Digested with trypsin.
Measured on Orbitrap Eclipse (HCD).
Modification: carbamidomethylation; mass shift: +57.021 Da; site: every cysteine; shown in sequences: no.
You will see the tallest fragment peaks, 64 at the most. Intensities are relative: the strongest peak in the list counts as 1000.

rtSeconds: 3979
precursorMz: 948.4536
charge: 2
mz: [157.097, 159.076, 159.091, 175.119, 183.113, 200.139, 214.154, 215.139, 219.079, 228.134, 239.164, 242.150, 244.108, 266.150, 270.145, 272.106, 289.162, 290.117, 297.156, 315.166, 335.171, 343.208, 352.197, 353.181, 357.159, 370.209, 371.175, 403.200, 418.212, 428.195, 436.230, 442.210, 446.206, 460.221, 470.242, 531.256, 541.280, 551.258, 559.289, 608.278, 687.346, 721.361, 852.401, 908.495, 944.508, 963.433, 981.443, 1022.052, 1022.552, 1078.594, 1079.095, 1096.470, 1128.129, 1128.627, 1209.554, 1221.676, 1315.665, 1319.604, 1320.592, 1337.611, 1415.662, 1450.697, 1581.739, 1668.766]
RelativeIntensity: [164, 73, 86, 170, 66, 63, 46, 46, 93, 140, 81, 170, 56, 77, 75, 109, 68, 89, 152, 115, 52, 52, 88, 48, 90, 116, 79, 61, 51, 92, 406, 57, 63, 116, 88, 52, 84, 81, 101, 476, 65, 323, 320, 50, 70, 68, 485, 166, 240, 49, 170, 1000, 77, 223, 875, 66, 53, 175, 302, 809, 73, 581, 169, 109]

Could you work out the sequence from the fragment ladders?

For precursor m/z 948.4536 and charge 2+: neutral mass 1894.893 Da.

y series | from C-terminus | start H2O + H+ (19.018):
y1 175.119: +156.101 = R
y2 289.162: +114.043 = N
y3 436.230: +147.068 = F
y4 551.258: +115.028 = D
y5 608.278: +57.020 = G
y6 721.361: +113.083 = L/I
y7 852.401: +131.040 = M
y8 981.443: +129.042 = E
y9 1096.470: +115.027 = D
y10 1209.554: +113.084 = L/I
y11 1337.611: +128.057 = Q
y12 1450.697: +113.086 = L/I
y13 1581.739: +131.042 = M
y14 1668.766: +87.027 = S
Last y ion to MH+: 227.13 = a gap that may be A + R, or L/I + N, or Q + V (this step gives no order)

The b series is read from the N-terminus and starts from a proton (1.007):
b? 157.097: +156.090 = a gap that may be R, or G + V (this step gives no order)
b? 228.134: +71.037 = A
b? 315.166: +87.032 = S
b? 446.206: +131.040 = M
b? 559.289: +113.083 = L/I
b? 687.346: +128.057 = Q

That gives [156.090 Da]ASMLQLDEMLGDFNR; these steps do not settle the rest. Mass does not tell L from I, so L stands for either.

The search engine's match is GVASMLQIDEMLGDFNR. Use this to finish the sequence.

GV accounts for the 156.090 gap (calc. 156.090).
Calculated mass 1894.892 Da; observed 1894.893 Da.

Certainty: confident
Peak identities: {"y_1": 175.119, "y_2": 289.162, "y_3": 436.230, "y_4": 551.258, "y_5": 608.278, "y_6": 721.361, "y_7": 852.401, "y_8": 981.443, "y_9": 1096.470, "y_10": 1209.554, "y_11": 1337.611, "y_12": 1450.697, "y_13": 1581.739, "y_14": 1668.766, "b_2": 157.097, "b_3": 228.134, "b_4": 315.166, "b_5": 446.206, "b_6": 559.289, "b_7": 687.346, "y_8-H2O": 963.433, "y_11-H2O": 1319.604, "y_11-NH3": 1320.592, "b_4-H2O": 297.156, "b_5-H2O": 428.195, "b_6-H2O": 541.280, "a_3": 200.139, "a_5": 418.212, "int(AS)": 159.076, "int(LQ-CO)": 214.154, "int(SM)": 219.079, "int(LQ)": 242.150, "int(ASM-H2O)": 272.106, "int(ASM)": 290.117, "int(ASML)": 403.200, "int(SMLQ)": 460.221}